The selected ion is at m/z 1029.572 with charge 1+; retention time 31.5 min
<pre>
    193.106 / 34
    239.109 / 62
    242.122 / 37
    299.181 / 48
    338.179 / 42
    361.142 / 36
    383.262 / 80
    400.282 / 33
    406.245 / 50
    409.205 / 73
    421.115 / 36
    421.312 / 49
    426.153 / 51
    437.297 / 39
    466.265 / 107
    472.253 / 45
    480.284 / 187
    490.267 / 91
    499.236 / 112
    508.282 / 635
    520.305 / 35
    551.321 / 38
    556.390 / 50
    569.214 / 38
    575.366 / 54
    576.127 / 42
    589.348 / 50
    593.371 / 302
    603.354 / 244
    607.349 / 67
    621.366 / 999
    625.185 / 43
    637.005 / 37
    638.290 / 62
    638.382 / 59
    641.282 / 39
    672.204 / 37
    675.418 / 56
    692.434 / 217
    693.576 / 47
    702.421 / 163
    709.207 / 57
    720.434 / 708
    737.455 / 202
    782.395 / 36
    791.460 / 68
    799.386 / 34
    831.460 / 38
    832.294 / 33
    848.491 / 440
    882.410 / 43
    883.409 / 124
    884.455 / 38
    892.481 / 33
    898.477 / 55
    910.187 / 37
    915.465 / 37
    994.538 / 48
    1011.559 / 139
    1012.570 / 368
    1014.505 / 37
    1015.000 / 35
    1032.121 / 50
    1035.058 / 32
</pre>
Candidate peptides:
1) HTVGLIVQY (almost certain)
Matched intensity: 62%
Bond coverage: 6 of 8
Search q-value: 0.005
Precursor neutral mass: 1028.565 Da
What each peak is:
  239.109 b2
  338.179 b3
  383.262 internal VGLI
  409.205 y3
  480.284 a5
  490.267 b5-H2O
  508.282 b5
  593.371 a6
  603.354 b6-H2O
  621.366 b6
  692.434 a7
  702.421 b7-H2O
  720.434 b7
  791.460 y7
  831.460 b8-NH3
  848.491 b8
  1011.559 parent-H2O

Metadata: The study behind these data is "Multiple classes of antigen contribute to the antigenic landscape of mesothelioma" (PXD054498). Sampled organism(s): Homo sapiens. Experimental condition: material: pleural effusion cells; clinical group: epithelioid malignant pleural mesothelioma; extract: HLA class I peptides (W6/32 immunoprecipitation). Was there a digestion step? No, the peptides were measured without protease treatment. Data were collected on Bruker Daltonics timsTOF series.